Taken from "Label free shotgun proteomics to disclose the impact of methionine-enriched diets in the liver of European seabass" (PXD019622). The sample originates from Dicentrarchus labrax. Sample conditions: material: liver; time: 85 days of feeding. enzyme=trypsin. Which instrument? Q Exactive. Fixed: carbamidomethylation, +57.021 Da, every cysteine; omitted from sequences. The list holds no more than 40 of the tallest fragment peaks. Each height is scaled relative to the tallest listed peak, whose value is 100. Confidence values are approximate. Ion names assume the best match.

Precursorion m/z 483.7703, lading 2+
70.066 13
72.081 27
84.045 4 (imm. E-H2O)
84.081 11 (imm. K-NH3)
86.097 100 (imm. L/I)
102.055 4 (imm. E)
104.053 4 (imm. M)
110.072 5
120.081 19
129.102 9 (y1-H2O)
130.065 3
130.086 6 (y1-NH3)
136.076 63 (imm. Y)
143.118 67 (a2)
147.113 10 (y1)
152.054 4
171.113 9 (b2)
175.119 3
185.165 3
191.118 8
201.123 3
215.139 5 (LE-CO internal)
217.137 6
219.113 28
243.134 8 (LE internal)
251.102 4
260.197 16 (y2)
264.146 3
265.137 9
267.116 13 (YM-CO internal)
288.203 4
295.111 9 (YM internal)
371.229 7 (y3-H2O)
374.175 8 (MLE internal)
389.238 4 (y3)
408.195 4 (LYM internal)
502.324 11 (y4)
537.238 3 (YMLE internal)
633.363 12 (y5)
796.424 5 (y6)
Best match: GLYMLELK
Certainty: secure, 99%
Other candidates: none
PTMs: none
Chemical formula: C45H75N9O12S
Monoisotopic mass: 965.5256 Da
Source protein: Iron-sulfur cluster co-chaperone protein HscB (hscb, A0A8C4GPP6)
Protein positions: 179-186
Organism: Dicentrarchus labrax
Neutral mass: 965.526 Da
Residues whose order the peaks leave open: G1-L2